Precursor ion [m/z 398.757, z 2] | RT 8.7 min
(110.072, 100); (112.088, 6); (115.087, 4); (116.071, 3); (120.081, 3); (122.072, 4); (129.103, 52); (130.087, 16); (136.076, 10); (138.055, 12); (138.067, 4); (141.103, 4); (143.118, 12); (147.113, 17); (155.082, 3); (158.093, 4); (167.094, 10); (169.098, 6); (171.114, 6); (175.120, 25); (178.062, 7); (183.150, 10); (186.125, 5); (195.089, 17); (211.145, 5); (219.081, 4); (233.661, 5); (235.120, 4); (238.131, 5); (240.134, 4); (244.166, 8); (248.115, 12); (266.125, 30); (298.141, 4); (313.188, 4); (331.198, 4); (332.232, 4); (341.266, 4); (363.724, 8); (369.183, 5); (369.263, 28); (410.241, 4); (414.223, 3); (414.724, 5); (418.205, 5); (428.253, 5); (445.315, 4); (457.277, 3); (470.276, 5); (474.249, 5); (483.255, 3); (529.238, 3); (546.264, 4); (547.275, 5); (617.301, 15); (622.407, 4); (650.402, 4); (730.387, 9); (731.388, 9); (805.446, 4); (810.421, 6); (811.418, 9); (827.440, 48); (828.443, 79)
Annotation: 147.113 = y1; 331.198 = y3; 428.253 = y4; 369.263 = b3; 233.661 = b4++; 650.402 = b6; 129.103 = y1-H2O; 130.087 = y1-NH3; 313.188 = y3-H2O; 410.241 = y4-H2O; 341.266 = a3; 622.407 = a6; 112.088 = immonium R-NH3
Suggested sequence: RLVPPSK
Confidence in the match: probable, 85%
Elemental formula: C36H65N11O9 | Calculated monoisotopic mass: 795.4967 Da | Explained intensity: 21% | Bond coverage: 3 of 6 | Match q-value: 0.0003 | From protein: EH domain-containing protein 2 (EHD2, Q9NZN4) | Organism: Homo sapiens | Observed mass: 795.499 Da
Likely interfering peptide: VAGHPLAQNER (3+, m/z 397.88): 171.114 = b2; 175.120 = y1; 418.205 = y3; 546.264 = y4; 617.301 = y5; 730.387 = y6; 827.440 = y7

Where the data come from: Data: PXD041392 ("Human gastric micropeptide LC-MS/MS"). Sampled organism(s): Homo sapiens. Digested with trypsin. MS/MS acquired on Orbitrap Fusion Lumos.